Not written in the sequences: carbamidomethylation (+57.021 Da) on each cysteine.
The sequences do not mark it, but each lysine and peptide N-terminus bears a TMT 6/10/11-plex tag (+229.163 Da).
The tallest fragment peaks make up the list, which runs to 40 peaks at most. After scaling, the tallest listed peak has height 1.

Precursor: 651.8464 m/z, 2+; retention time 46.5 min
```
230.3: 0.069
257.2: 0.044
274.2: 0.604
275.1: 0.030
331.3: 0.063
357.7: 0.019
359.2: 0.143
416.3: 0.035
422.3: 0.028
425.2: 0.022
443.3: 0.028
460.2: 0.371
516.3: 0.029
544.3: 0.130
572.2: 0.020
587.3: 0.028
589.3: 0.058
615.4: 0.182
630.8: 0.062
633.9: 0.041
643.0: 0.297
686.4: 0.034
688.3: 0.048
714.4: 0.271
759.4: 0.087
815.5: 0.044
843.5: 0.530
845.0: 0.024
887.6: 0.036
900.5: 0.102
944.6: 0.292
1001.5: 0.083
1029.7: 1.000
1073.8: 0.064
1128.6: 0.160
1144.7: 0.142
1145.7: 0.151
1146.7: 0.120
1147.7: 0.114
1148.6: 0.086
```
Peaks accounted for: y2-NH3 at 257.2, y2 at 274.2, a1 at 331.3, b1 at 359.2, b2 at 416.3, y4-NH3 at 443.3, y4 at 460.2, a3 at 516.3, b3 at 544.3, y5-NH3 at 572.2, a4 at 587.3, y5 at 589.3, b4 at 615.4, p-H2O++ at 643.0, a5 at 686.4, y6 at 688.3, b5 at 714.4, y7 at 759.4, a6 at 815.5, b6 at 843.5, y8 at 887.6, b7 at 900.5, y9 at 944.6, a8 at 1001.5, b8 at 1029.7, b9 at 1128.6
Best candidate: EGQAVEGEVR - almost certain, 99%
PTMs: only the fixed ones; Chemical formula: C51[13C]4H92N15[15N]O20; Monoisotopic mass: 1301.6778 Da; Matched intensity: 83%; Cleavages seen: 9 of 9; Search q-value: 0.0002; Taxon: Paratrimastix pyriformis; Measured neutral mass: 1301.678 Da; Order not shown by the fragments: none

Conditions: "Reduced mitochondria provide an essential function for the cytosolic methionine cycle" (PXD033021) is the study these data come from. Derived from Paratrimastix pyriformis. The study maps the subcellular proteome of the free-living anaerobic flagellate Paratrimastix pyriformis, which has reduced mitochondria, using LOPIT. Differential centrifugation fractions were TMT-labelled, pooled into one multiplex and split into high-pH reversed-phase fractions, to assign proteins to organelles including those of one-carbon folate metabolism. Experimental condition: material: cells; tmt channels: differential centrifugation subcellular fractions (LOPIT). The digest was prepared with trypsin. Instrument: Orbitrap Fusion (fragmentation by CID). Fragment masses are of low resolution, good to about 0.5 m/z.